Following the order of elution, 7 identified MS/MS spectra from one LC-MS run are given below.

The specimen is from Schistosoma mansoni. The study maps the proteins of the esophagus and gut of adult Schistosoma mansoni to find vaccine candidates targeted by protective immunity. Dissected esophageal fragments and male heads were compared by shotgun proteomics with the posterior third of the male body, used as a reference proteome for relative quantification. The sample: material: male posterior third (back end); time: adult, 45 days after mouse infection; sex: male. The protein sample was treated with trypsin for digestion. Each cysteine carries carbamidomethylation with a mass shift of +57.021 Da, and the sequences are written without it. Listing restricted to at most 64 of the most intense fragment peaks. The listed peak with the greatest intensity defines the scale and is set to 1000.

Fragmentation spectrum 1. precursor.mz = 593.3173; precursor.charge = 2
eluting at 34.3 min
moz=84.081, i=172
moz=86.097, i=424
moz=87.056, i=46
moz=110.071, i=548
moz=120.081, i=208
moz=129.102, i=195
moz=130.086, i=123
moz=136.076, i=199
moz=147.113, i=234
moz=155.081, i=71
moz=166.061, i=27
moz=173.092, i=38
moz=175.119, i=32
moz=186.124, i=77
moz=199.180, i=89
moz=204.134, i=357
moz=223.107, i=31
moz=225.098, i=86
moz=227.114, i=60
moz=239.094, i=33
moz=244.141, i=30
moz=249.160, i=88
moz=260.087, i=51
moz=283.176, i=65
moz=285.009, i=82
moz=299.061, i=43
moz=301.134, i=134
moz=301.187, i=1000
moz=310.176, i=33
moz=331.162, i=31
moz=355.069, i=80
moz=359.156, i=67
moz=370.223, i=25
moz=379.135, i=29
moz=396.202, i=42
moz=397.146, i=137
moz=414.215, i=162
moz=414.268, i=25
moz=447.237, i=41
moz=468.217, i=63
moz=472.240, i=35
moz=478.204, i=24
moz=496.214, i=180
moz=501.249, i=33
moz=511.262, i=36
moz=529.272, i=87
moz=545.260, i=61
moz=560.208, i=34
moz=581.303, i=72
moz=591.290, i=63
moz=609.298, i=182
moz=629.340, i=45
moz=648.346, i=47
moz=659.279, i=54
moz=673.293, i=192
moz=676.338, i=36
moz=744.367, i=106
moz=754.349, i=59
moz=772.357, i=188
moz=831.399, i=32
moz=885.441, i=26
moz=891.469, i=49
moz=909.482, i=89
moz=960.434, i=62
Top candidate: IYHSGDVIPGK - 99%
Chemical formula: C54H84N14O16
Protein: DUF3421 domain-containing protein (G4V7P2)
Organism: Schistosoma mansoni
Residues whose order the peaks leave open: I1-Y2, G5-D6
Assignments: y3 = 301.187; H immonium = 110.071; L/I immonium = 86.097; y2 = 204.134; y1 = 147.113; Y immonium = 136.076; y1-H2O = 129.102; b6 = 673.293; b7 = 772.357; K-NH3 immonium = 84.081; b3 = 414.215; internal HSGD = 397.146; y1-NH3 = 130.086; a7 = 744.367; y9 = 909.482; a2 = 249.160; internal HS = 225.098; y2-H2O = 186.124; internal PG = 155.081; internal SGDV = 359.156; y3-H2O = 283.176; b7-H2O = 754.349; internal SGD = 260.087; y9-H2O = 891.469; b3-H2O = 396.202; b10-H2O 2+ = 511.262; b4 = 501.249; b8 = 885.441; y4 = 414.268

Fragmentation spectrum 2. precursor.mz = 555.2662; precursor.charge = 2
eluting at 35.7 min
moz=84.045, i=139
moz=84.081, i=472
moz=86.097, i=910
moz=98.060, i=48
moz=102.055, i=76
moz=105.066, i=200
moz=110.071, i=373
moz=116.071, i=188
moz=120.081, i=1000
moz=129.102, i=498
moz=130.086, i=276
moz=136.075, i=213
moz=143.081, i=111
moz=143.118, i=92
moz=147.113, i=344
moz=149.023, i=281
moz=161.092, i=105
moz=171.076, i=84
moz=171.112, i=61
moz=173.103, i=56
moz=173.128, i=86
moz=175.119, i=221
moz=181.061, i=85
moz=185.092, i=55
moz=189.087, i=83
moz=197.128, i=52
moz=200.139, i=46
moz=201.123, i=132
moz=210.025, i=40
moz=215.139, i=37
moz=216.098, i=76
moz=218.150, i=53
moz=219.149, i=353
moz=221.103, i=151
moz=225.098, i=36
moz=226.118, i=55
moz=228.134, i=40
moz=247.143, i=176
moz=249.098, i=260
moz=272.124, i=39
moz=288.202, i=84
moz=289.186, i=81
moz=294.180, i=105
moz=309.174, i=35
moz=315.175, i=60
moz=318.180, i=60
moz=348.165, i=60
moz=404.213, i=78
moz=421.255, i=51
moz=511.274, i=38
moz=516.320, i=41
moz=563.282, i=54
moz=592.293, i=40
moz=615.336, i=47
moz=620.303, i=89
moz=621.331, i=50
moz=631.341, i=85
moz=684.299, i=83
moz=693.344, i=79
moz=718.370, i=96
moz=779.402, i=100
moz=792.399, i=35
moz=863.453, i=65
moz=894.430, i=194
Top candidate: SQDGTAEFVR - 99%
Chemical formula: C46H72N14O18
Protein: Putative guanine nucleotide-binding protein beta 1, 4 (G protein beta1, 4) (G4VTR5)
Organism: Schistosoma mansoni
Residues whose order the peaks leave open: S1-Q2, G4-T5, A6-E7, F8-V9
Assignments: F immonium = 120.081; y1 = 175.119; y8 = 894.430; E-H2O immonium = 84.045; y7 = 779.402; b2 = 216.098; E immonium = 102.055; y3 = 421.255; y5 = 621.331

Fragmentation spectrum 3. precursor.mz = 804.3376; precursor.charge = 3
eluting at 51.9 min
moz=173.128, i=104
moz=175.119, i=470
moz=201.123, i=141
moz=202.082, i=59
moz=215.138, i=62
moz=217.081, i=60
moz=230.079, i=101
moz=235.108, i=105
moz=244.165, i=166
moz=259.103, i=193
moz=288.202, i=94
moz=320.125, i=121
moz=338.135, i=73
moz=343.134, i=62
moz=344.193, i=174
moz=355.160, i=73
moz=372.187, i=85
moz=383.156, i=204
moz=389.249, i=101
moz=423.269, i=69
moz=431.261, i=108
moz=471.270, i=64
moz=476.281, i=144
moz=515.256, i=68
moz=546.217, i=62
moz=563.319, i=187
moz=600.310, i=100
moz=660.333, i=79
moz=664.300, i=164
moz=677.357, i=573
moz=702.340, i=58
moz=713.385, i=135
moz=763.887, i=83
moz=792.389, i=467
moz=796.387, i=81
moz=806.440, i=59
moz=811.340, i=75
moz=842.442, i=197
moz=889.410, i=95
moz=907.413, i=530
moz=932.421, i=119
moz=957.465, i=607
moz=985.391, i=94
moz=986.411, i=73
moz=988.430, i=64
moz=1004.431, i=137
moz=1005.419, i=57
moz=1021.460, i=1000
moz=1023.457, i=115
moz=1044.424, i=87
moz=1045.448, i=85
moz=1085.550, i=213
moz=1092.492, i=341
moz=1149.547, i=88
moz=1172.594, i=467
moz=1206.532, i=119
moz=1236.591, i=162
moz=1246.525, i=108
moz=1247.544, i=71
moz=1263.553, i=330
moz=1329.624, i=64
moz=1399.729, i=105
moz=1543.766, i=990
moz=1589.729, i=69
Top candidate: SSYM[+15.9949]KDEQYGNANDDNSSTLR - 99%
Chemical formula: C96H147N29O42S
Protein: Venom allergen-like protein 6 (Sm-VAL 6, Q1XAN2)
Organism: Schistosoma mansoni
Residues whose order the peaks leave open: S1-Y3, M4-Q8
Assignments: y9 = 1021.460; y6 = 677.357; y8 = 907.413; y1 = 175.119; y7 = 792.389; y10 = 1092.492; y12 = 1263.553; y5 = 563.319; y4 = 476.281; y9-NH3 = 1004.431; b3-H2O = 320.125; y11 = 1206.532; y12-NH3 = 1246.525; y3 = 389.249; internal ND = 230.079; b8 = 985.391; y2 = 288.202; y6-NH3 = 660.333; b3 = 338.135; internal TL = 215.138; internal NS = 202.082

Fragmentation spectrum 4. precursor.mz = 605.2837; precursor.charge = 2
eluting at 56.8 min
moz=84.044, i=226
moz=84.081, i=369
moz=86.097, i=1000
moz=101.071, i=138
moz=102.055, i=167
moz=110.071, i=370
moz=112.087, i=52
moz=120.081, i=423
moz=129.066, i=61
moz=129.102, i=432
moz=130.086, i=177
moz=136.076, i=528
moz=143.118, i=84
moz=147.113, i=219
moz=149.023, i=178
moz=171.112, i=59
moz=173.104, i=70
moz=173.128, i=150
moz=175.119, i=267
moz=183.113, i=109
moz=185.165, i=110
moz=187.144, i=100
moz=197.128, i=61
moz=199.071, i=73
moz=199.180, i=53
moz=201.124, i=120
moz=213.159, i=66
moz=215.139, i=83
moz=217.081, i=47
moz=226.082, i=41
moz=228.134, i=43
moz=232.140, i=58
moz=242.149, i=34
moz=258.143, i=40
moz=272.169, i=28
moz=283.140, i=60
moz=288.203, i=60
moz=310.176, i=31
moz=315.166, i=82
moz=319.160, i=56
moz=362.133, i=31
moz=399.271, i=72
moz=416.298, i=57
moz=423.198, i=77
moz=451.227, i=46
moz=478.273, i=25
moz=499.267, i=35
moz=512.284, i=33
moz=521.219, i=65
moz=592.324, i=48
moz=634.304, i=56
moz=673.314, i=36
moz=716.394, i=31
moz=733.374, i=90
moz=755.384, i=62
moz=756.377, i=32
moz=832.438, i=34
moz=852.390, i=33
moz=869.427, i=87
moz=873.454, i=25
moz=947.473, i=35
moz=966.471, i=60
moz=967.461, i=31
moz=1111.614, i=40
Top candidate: ENPNYNFVGR - 99%
Chemical formula: C53H76N16O17
Residues whose order the peaks leave open: E1-N2, F7-V8
Assignments: Y immonium = 136.076; F immonium = 120.081; y1 = 175.119; E-H2O immonium = 84.044; a1 = 102.055; y7 = 869.427; y6 = 755.384; y8 = 966.471; y2 = 232.140; R-NH3 immonium = 112.087; y5 = 592.324; b2-H2O = 226.082; y4 = 478.273

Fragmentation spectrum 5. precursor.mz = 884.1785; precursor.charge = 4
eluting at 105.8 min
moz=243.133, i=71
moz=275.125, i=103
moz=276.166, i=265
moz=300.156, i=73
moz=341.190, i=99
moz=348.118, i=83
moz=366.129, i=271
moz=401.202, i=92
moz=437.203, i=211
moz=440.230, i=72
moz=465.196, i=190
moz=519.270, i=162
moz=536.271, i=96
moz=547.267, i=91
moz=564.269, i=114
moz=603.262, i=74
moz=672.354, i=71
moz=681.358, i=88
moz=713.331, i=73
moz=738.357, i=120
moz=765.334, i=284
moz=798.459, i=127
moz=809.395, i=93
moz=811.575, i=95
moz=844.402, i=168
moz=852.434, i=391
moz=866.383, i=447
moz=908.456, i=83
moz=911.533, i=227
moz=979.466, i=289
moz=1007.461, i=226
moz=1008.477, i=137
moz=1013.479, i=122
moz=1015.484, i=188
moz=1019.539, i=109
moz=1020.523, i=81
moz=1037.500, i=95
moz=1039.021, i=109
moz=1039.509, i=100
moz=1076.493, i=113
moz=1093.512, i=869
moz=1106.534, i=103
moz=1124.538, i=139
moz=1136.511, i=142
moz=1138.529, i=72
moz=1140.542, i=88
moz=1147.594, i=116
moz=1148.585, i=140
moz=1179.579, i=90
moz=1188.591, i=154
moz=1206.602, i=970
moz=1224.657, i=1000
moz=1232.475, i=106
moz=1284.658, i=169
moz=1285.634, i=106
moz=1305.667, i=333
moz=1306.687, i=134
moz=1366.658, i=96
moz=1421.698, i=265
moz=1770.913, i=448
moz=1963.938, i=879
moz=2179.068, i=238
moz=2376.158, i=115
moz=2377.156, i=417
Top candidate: GSLDDQNIDLSPTTIGNEEIHHQSEHLIQHR - 90%
Chemical formula: C148H233N47O54
Residues whose order the peaks leave open: G1-S11, P12-T14, G16-I20, S24-I28, Q29-R31
Assignments: y16 = 1963.938; y11 = 1421.698; y10 = 1284.658; y20 2+ = 1188.591; y9 = 1147.594; y20 = 2376.158; y17 2+ = 1039.021; y8 = 1019.539; y20-H2O 2+ = 1179.579; y3 = 440.230

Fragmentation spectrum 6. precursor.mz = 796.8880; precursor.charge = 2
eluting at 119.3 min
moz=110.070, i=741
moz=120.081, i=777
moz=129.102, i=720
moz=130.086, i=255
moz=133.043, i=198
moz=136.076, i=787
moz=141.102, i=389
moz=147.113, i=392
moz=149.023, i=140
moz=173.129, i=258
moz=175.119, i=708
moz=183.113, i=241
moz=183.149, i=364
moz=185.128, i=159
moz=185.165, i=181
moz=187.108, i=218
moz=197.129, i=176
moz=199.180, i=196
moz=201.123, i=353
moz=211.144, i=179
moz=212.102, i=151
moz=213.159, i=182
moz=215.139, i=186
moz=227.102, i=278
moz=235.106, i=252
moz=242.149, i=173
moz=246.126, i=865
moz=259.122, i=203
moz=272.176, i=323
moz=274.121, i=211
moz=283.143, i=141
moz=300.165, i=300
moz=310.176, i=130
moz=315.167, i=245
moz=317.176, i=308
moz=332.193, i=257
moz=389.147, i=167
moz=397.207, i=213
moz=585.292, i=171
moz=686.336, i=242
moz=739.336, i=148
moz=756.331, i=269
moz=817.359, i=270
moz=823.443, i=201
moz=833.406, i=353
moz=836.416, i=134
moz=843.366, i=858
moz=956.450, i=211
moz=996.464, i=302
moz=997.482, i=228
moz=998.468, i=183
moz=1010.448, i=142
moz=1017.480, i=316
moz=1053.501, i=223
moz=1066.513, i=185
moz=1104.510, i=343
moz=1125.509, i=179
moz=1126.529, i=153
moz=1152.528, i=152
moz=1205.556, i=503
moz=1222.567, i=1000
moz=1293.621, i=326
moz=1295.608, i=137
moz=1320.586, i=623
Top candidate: IWAPEYFTHCLR - 99%
Chemical formula: C75H105N19O18S
Protein: TIR domain-containing protein (A0A5K4F3K7)
Organism: Schistosoma mansoni
Residues whose order the peaks leave open: I1-W2, H9-L11
Assignments: y9 = 1222.567; Y immonium = 136.076; F immonium = 120.081; H immonium = 110.070; y1 = 175.119; y9-NH3 = 1205.556; y6 = 833.406; y10 = 1293.621; a2 = 272.176; y7 = 996.464; b2 = 300.165; y5 = 686.336; C(cam) immonium = 133.043; y8 = 1125.509; y4 = 585.292

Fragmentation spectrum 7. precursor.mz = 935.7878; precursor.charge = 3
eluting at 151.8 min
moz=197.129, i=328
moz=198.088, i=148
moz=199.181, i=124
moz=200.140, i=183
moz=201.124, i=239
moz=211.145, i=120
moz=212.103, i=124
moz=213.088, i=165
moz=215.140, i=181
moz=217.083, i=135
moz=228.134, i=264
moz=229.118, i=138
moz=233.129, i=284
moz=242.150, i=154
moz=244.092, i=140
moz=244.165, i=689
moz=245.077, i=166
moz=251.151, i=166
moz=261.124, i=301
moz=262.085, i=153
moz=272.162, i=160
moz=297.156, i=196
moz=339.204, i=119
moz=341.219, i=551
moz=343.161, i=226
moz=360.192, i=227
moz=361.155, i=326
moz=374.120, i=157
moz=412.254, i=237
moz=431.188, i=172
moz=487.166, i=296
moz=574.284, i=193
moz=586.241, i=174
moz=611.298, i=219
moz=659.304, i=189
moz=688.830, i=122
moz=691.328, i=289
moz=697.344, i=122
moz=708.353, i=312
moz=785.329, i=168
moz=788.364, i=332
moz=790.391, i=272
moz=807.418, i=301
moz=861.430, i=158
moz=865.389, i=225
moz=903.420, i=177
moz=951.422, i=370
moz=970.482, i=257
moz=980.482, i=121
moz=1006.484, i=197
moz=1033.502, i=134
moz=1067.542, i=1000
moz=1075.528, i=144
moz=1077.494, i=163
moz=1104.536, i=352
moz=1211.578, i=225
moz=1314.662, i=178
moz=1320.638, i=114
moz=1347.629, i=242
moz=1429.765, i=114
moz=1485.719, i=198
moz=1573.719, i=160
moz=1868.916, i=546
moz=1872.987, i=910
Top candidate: M[+15.9949]NVLHWHIVDDQSFPYVSETFPK - 90%
Chemical formula: C130H185N31O37S
Protein: Beta-hexosaminidase (G4VHP9)
Organism: Schistosoma mansoni
Residues whose order the peaks leave open: M1-N2, L4-H5, W6-D11, Q12-F14, S18-F21, P22-K23
Assignments: y9 = 1067.542; y2 = 244.165; b3 = 361.155; y6 = 708.353; y7 = 807.418; y6-NH3 = 691.328; y7-NH3 = 790.391; y8 = 970.482; internal PYV = 360.192; b5 = 611.298; b3-CH4SO = 297.156; internal LHWH = 574.284; b13-H2O = 1573.719; b2 = 262.085; b2-CH4SO = 198.088; b11 2+ = 688.830; y22-H2O 2+ = 1320.638